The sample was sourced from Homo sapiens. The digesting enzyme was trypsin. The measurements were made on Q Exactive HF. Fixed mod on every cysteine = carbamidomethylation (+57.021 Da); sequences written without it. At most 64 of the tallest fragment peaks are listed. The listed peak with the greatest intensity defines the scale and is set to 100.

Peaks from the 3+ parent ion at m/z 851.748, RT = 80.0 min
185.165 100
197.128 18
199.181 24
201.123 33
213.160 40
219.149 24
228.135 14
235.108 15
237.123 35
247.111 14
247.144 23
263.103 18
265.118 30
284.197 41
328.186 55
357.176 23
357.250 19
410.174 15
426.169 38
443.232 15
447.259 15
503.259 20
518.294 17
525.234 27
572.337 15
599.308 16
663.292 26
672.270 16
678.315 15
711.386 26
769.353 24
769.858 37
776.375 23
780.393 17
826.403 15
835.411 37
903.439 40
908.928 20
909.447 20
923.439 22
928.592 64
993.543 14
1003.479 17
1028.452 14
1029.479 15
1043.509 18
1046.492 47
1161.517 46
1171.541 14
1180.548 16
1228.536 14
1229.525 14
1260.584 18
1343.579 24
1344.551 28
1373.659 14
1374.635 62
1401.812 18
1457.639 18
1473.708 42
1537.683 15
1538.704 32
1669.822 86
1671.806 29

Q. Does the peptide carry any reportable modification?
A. Affirmative: oxidation on M7.

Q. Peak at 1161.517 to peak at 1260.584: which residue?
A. Between the peaks lies a gap of 99.067, matching valine (V), for which the residue mass is 99.068.

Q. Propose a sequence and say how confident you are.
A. LVDFYVM[Oxidation]PVVNVDGYDYSWKK
Confidence: confident
Other possibilities: none

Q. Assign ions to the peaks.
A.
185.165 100 a2
197.128 18 unknown
199.181 24 unknown
201.123 33 unknown
213.160 40 b2
219.149 24 unknown
228.135 14 unknown
235.108 15 unknown
237.123 35 unknown
247.111 14 unknown
247.144 23 unknown
263.103 18 unknown
265.118 30 unknown
284.197 41 unknown
328.186 55 b3
357.176 23 unknown
357.250 19 unknown
410.174 15 internal YVM[Oxidation]
426.169 38 internal DFY
443.232 15 internal VM[Oxidation]PV
447.259 15 unknown
503.259 20 unknown
518.294 17 unknown
525.234 27 internal VDFY
572.337 15 unknown
599.308 16 unknown
663.292 26 unknown
672.270 16 unknown
678.315 15 unknown
711.386 26 y5
769.353 24 unknown
769.858 37 unknown
776.375 23 unknown
780.393 17 unknown
826.403 15 y6
835.411 37 y14(2+)
903.439 40 unknown
908.928 20 y15(2+)
909.447 20 unknown
923.439 22 unknown
928.592 64 unknown
993.543 14 unknown
1003.479 17 unknown
1028.452 14 unknown
1029.479 15 y8-NH3
1043.509 18 unknown
1046.492 47 y8
1161.517 46 y9
1171.541 14 unknown
1180.548 16 unknown
1228.536 14 unknown
1229.525 14 unknown
1260.584 18 y10
1343.579 24 unknown
1344.551 28 unknown
1373.659 14 unknown
1374.635 62 y11
1401.812 18 unknown
1457.639 18 unknown
1473.708 42 y12
1537.683 15 unknown
1538.704 32 unknown
1669.822 86 y14
1671.806 29 unknown